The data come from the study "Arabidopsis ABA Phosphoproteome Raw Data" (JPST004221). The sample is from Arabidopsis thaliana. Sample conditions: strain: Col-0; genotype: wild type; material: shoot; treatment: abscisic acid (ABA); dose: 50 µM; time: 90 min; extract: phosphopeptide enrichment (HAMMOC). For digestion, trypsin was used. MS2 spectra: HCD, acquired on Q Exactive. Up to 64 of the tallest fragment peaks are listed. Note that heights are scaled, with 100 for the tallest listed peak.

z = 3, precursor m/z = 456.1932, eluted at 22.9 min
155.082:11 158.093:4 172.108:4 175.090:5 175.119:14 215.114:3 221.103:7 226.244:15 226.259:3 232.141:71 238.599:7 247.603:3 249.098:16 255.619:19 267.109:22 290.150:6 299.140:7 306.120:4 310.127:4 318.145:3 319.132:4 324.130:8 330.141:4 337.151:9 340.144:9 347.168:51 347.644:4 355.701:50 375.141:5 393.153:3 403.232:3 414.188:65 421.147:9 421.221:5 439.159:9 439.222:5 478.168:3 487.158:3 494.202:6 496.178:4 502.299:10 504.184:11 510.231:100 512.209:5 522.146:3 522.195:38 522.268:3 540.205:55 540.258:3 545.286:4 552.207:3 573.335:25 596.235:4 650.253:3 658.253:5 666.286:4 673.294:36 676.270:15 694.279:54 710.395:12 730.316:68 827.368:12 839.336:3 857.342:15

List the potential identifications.
#1 EHGN[Deamidated]TPGYYDGR | 99%

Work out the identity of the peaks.
y4 510.231, y2 232.141, y6 730.316, y7++ 414.188, b5 540.205, b7 694.279, y3 347.168, b5-H2O 522.195, y5 673.294, b2 267.109, y4++ 255.619, b2-H2O 249.098, b7-H2O 676.270, b8 857.342, y1 175.119, y7 827.368, internal PG 155.082, b4-H2O 421.147, y5++ 337.151, b4 439.159, b3 324.130, a5 512.209, b3-H2O 306.120, b7++ 347.644, b6++ 319.132, internal PGYYD 596.235, b6-H2O++ 310.127, y3-NH3 330.141, y1-NH3 158.093, a7 666.286, y2-NH3 215.114, b8-H2O 839.336, internal PGY 318.145

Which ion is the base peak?
That peak, m/z 510.231, is y4: the last 4 residues (YDGR), charge 1+.

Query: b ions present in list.
b2, b3, b4, b5, b6, b7 and b8.

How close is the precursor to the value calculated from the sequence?
Using the theoretical m/z of 456.1935, one obtains an error of -0.6 ppm.

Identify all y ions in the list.
y1, y2, y3, y4, y5, y6 and y7.